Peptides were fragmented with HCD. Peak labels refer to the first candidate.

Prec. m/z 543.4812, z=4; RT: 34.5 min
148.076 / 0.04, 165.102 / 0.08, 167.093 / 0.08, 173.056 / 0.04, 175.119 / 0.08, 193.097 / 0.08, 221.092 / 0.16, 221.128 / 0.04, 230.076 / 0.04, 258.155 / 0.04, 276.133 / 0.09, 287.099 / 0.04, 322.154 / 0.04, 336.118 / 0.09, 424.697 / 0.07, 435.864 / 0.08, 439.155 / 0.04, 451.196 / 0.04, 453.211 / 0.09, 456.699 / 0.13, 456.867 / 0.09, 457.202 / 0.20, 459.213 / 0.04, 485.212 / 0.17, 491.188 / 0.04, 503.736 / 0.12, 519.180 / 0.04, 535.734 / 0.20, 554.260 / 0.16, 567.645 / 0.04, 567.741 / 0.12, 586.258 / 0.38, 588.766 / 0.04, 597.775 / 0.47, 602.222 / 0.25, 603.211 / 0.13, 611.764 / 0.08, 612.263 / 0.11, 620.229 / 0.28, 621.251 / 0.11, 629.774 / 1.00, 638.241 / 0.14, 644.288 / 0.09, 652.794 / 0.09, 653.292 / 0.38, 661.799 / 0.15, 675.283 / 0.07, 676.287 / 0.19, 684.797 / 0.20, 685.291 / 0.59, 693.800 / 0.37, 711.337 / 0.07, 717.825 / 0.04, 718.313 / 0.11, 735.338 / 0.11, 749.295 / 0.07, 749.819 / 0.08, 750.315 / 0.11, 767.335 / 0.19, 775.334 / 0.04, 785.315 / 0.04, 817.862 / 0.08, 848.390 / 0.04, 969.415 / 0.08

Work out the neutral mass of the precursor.
It is 2169.896 Da, since (m/z − 1.00728) × 4 gives that value.

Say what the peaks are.
775.334 is y6; 456.699 is y7++ +H; 969.415 is y8 +G; 485.212 is y8++; 535.734 is y9++ +T; 586.258 is y10++ +T; 629.774 is y11++ +S; 693.800 is y12++ +Q; 767.335 is y13++ +F; 817.862 is y14++ +T; 221.092 is b2 +YG; 336.118 is b3 +D; 638.241 is b7; 785.315 is b8 +F; 711.337 is y6-CH4SO; 848.390 is y7-CH4SO; 453.211 is y8-CH4SO++; 503.736 is y9-CH4SO++; 554.260 is y10-CH4SO++; 597.775 is y11-CH4SO++; 684.797 is y12-H2O++; 685.291 is y12-NH3++; 735.338 is y13-CH4SO++; 519.180 is b6-H2O; 620.229 is b7-H2O; 193.097 is a2; 173.056 is int. GD; 230.076 is int. GDG; 276.133 is int. FQ; 287.099 is int. GDGG

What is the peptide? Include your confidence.
YGDGGSTFQSTTGHC(+57.02)VHM(+15.99)RG [0.99]